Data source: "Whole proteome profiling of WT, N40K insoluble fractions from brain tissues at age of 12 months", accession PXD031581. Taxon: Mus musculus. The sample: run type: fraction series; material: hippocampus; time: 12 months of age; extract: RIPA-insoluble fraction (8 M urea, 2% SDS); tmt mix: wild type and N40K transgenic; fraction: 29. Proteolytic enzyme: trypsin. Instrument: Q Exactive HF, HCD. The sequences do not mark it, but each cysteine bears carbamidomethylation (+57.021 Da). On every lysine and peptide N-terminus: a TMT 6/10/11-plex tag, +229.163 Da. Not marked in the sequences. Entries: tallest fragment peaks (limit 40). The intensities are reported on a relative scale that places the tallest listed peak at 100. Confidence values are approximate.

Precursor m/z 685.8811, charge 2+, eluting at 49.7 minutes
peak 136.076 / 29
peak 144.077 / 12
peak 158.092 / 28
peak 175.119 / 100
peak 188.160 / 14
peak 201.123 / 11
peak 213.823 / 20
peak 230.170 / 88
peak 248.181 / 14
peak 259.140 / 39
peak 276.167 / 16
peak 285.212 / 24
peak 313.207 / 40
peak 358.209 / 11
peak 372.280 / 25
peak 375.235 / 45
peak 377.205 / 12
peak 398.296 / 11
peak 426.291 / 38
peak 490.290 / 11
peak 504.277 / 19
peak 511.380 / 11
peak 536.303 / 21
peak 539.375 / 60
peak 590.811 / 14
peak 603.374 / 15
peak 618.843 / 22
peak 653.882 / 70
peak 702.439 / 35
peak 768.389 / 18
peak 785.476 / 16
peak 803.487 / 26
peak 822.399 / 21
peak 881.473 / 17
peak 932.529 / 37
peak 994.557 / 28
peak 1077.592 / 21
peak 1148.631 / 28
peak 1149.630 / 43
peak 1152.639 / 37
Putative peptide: M(ox)LLYTEVTR (high, 99%)
Mods: oxidation on M1
Formula: C58[13C]4H104N13[15N]O18S
Calculated monoisotopic mass: 1369.7478 Da
Explained intensity: 66%
Protein match: Rab GDP dissociation inhibitor alpha (Gdi1, P50396)
Residues: 90-98
Organism: Mus musculus
Observed mass: 1369.748 Da
Residues the ladder does not order: Y4-T5
Ions assigned:
136.076  Y immonium
158.092  y(1)-NH3
175.119  y(1)
230.170  whole tag
259.140  y(2)-NH3
276.167  y(2)
358.209  y(3)-NH3
375.235  y(3)
377.205  b(1)
426.291  b(2)-CH4SO
490.290  b(2)
504.277  y(4)
539.375  b(3)-CH4SO
603.374  b(3)
653.882  prec-CH4SO^2
702.439  b(4)-CH4SO
768.389  y(6)
803.487  b(5)-CH4SO
881.473  y(7)
932.529  b(6)-CH4SO
994.557  y(8)
1077.592  b(7)-H2O